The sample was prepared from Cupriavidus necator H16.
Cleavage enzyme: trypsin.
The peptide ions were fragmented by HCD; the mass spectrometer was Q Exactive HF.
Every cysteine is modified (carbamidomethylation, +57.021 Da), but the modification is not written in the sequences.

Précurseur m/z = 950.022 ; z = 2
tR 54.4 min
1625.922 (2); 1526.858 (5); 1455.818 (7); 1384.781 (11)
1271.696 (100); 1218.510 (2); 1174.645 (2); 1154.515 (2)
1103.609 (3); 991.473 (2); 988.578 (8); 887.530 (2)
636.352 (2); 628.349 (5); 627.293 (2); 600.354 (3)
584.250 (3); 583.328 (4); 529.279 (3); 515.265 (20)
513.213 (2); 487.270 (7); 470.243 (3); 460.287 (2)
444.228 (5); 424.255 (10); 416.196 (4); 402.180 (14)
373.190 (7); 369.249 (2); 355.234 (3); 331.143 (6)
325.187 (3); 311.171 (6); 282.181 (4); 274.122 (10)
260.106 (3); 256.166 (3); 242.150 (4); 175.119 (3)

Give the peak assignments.
y1 +R 175.119, y4 +LAT 460.287, y9 887.530, y10 +T 988.578, y11 +D 1103.609, y12 +A 1174.645, y13 +P 1271.696, y13++ 636.352, y14 +L 1384.781, y15 +A 1455.818, y16 +A 1526.858, y17 +V 1625.922, b2 +IC 274.122, b3 +V 373.190, b4 +A 444.228, b5 +A 515.265, b6 +L 628.349, a5 487.270, a6 600.354, internal VAA 242.150, internal AAL 256.166, internal CV 260.106, internal ALP 282.181, internal CVA 331.143, internal VAAL 355.234, internal AILA 369.249, internal CVAA 402.180

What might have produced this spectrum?
ICVAALPADTGSVAILATR (0.99)

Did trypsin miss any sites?
Zero missed sites.

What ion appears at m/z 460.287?
The peak at m/z 460.287 is the ion y4, which here means the last 4 residues (LATR), charge 1+.

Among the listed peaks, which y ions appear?
y1, y4, y9, y10, y11, y12, y13, y14, y15, y16 and y17.

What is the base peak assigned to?
That's y13 at m/z 1271.696, in other words the last 13 residues (PADTGSVAILATR), charge 1+.